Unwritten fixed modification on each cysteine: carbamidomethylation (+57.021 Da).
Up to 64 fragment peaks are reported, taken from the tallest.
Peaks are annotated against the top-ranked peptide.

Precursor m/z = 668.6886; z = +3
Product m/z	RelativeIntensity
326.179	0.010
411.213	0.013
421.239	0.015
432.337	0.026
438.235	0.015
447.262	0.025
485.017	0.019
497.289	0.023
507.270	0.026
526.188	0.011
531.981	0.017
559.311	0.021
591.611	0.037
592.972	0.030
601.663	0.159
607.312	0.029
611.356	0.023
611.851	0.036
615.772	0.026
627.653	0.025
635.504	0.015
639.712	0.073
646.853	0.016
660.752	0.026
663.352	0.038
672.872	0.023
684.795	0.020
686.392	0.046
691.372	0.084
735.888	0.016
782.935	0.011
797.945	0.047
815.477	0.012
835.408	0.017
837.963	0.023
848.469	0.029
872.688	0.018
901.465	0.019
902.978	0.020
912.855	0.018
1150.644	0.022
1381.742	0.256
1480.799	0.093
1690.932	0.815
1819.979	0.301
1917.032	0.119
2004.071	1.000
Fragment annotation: 447.262 -> y7(2+); 1150.644 -> y9 +TR; 611.356 -> y10(2+) +A; 1381.742 -> y11 +C; 691.372 -> y11(2+); 1480.799 -> y12 +V; 1690.932 -> y14 +PL; 1819.979 -> y15 +E; 1917.032 -> y16 +P; 2004.071 -> p
Putative IDs: {"SPEPLVCATRPHQKVER": "90%"}
PTMs: only the fixed ones | Explained intensity: 73% | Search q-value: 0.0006 | Measured neutral mass: 2003.044 Da

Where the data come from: Origin (species): Arabidopsis thaliana. The sample: material: seedlings; time: 10 days; extract: anti-GFP immunoprecipitation. Proteins were digested with trypsin. Tandem mass spectra were obtained on timsTOF Pro by means of CID fragmentation.